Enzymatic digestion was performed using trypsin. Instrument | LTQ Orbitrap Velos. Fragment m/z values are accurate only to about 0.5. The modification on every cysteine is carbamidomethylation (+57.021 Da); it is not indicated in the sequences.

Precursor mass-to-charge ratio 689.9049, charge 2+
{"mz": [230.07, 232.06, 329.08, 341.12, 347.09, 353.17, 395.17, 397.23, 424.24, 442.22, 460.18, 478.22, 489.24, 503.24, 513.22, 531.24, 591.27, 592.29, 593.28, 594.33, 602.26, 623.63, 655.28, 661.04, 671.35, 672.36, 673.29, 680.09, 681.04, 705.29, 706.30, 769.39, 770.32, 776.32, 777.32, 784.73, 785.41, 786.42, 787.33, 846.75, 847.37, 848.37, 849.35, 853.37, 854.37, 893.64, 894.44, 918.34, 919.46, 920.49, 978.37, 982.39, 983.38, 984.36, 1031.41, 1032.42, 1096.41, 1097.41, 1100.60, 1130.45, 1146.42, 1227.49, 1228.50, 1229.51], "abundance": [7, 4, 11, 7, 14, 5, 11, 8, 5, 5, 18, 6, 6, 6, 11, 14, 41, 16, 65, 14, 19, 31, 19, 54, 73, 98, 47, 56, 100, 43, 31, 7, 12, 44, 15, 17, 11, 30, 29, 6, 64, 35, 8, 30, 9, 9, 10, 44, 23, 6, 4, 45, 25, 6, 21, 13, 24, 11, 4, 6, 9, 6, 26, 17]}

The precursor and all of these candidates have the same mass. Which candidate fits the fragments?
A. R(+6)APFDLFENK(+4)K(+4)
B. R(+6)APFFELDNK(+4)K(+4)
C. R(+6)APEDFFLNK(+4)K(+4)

R(+6)APFDLFENK(+4)K(+4), option A. Looking at matched b and y ions, we get 10 for A, 5 for B and 7 for C.

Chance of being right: 99%
Fragment annotation: y3 at 397.23 | y7-18(2+) at 442.22 | b4-18 at 460.18 | b4 at 478.22 | b5 at 593.28 | b5 isotope at 594.33 | y5-18 at 655.28 | y5 at 673.29 | precursor-18(2+) at 681.04 | y6-17 at 769.39 | y6 at 786.42 | b7 at 853.37 | b7 isotope at 854.37 | b8 at 982.39 | b8 isotope at 983.38 | y8-17 at 1031.41 | y8-17 isotope at 1032.42 | b9 at 1096.41 | b9 isotope at 1097.41 | b10 at 1228.50 | b10 isotope at 1229.51